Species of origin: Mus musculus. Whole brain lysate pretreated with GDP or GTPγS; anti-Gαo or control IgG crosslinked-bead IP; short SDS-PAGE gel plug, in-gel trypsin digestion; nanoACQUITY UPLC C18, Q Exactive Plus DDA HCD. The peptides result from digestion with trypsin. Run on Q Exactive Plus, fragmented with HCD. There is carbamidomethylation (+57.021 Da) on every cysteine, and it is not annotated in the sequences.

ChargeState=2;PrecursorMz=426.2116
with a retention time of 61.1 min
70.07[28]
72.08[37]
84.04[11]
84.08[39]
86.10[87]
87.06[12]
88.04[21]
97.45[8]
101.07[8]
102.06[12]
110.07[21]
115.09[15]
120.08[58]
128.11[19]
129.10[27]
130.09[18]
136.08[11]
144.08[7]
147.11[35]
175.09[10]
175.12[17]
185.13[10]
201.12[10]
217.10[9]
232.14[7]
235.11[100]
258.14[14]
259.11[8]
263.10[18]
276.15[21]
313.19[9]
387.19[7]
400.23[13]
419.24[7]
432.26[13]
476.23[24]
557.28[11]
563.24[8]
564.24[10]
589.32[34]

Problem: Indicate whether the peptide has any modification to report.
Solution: No, none to report.

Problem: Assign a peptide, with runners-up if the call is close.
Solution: DFLAEEK [95%]

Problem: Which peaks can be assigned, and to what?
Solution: 147.11 (y1) | 276.15 (y2) | 476.23 (y4) | 589.32 (y5) | 263.10 (b2) | 129.10 (y1-H2O) | 130.09 (y1-NH3) | 258.14 (y2-H2O) | 387.19 (y3-H2O) | 88.04 (a1) | 235.11 (a2) | 185.13 (LA internal) | 84.04 (immonium E-H2O) | 84.08 (immonium K-NH3) | 86.10 (immonium L/I) | 102.06 (immonium E) | 120.08 (immonium F)

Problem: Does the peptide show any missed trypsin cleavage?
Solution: Count: 0.